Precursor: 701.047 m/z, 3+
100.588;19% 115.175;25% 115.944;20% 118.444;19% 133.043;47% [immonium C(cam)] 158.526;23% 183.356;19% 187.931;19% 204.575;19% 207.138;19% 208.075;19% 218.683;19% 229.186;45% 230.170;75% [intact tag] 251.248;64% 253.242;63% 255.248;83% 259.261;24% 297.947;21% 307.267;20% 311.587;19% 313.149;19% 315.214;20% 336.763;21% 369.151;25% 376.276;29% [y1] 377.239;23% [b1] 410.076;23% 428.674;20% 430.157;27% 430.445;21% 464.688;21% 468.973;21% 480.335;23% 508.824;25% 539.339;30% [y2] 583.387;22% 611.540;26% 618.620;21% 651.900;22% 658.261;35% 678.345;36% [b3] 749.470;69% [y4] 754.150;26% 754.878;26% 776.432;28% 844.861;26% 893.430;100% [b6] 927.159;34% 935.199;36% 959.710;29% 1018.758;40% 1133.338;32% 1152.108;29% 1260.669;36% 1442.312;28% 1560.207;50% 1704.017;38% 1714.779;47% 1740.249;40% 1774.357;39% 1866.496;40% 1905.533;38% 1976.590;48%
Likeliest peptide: [TMT6plex]-FWDASGVC[Carbamidomethyl]LSPLYK[TMT6plex], probability 0.90
Chemical formula: C93[13C]8H151N19[15N]2O25S | Monoisotopic mass: 2100.1120 Da | Explained intensity: 20% | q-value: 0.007 | Protein match: LLGL scribble cell polarity complex component 2 (A0A3Q2DP60) | Position in protein: 364-377

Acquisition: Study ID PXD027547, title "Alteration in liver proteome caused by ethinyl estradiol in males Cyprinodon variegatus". The analysed material came from Cyprinodon variegatus. Recorded for this sample: run type: fraction series; material: liver; sex: male; TMT mix: 5 ethinyl estradiol 100 ng/L pools and 5 solvent control (DMSO) pools; time: 7 days exposure. Protein digestion was performed with trypsin. Which instrument? LTQ Orbitrap Elite.